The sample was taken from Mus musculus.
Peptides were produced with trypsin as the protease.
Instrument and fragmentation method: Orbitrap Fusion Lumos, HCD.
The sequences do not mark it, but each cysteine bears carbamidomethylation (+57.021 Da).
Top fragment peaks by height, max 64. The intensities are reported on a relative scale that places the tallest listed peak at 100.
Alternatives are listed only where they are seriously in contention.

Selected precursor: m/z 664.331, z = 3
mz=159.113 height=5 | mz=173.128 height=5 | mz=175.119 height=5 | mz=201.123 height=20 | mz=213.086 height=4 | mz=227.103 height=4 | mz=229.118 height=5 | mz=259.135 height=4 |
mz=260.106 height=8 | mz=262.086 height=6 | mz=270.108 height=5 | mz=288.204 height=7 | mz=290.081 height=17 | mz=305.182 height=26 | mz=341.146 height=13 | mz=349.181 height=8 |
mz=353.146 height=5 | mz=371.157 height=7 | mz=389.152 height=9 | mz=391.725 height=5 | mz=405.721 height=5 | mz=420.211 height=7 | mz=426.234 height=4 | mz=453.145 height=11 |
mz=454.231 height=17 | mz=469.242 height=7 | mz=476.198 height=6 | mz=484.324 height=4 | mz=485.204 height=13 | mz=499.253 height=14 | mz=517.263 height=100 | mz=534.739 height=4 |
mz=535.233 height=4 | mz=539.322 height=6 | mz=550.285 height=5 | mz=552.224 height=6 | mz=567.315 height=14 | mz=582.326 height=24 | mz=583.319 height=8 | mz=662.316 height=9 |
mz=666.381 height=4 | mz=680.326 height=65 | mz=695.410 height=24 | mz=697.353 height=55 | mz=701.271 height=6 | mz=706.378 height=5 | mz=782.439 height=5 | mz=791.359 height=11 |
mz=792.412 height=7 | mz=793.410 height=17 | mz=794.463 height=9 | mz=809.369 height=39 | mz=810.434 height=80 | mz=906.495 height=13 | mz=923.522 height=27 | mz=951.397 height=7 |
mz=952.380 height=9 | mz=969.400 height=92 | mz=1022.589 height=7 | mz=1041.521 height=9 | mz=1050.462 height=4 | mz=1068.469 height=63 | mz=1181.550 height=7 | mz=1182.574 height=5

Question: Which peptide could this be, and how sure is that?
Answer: DIKPENLLVCEYPDGTK
Est. probability: 0.99
Competing matches: nothing close

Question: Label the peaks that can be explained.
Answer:
201.123,a2
213.086,int PD
227.103,int PE
229.118,b2
259.135,y5^2
260.106,int VC
262.086,int CE-CO
270.108,int PDG
290.081,int CE
305.182,y3
341.146,int PEN
349.181,b6^2
371.157,int PDGT
389.152,int VCE
405.721,b7^2
420.211,y4
453.145,int CEY
454.231,int PENL
469.242,int KPEN
476.198,y8-H2O^2
485.204,y8^2
499.253,y5-H2O
517.263,y5
534.739,y9^2
567.315,int PENLL
662.316,y6-H2O
666.381,int PENLLV
680.326,y6
697.353,b6
782.439,a7
791.359,y7-H2O
793.410,b7-NH3
809.369,y7
810.434,b7
906.495,b8-NH3
923.522,b8
951.397,y8-H2O
952.380,y8-NH3
969.400,y8
1022.589,b9
1050.462,y9-H2O
1068.469,y9
1181.550,y10

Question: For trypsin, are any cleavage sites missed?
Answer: It has none.

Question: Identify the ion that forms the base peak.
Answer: The m/z 517.263 peak is y5, meaning the last 5 residues (PDGTK), charge 1+.

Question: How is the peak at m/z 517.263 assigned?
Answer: m/z 517.263 is labelled y5, which refers to the last 5 residues (PDGTK), charge 1+.

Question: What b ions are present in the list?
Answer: b2, b6, b7, b8 and b9.